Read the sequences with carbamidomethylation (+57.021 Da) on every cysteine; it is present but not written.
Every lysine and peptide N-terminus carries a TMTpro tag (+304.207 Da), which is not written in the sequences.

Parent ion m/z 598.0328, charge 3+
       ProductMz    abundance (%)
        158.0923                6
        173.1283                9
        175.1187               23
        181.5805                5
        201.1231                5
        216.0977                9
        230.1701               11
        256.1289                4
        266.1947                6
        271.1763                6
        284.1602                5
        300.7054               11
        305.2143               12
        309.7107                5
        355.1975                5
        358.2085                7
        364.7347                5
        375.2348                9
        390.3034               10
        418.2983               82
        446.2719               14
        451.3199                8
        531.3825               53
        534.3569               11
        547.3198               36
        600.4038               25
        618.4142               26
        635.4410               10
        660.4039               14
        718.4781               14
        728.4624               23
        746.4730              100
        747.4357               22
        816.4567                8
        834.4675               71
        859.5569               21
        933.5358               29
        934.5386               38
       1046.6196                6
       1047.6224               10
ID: LISQIVSSITASLR, very high, 99%
Explained intensity: 83%
Cleavages seen: 12 of 13
Measured neutral mass: 1791.077 Da
Stretches of unproven order: S12-L13
Peak identities: 746.47 -> b4+, 418.30 -> b1+, 834.47 -> y8+, 531.38 -> b2+, 547.32 -> y5+, 933.54 -> y9+, 618.41 -> b3+, 600.40 -> b3-H2O+, 175.12 -> y1+, 728.46 -> b4-H2O+, 747.44 -> y7+, 859.56 -> b5+, 660.40 -> y6+, 446.27 -> y4+, 718.48 -> a4+, 305.21 -> whole tag, 390.30 -> a1+, 216.10 -> internal-SQ, 375.23 -> y3+, 173.13 -> internal-IS-CO, 816.46 -> y8-H2O+, 358.21 -> y3-NH3+, 158.09 -> y1-NH3+, 1046.62 -> y10+, 271.18 -> y2-NH3+, 201.12 -> internal-IS

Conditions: Species: Homo sapiens. The sample: material: cortical organoids. Protein cleavage by trypsin. Mass spectrometer Orbitrap Fusion Lumos, fragmentation HCD.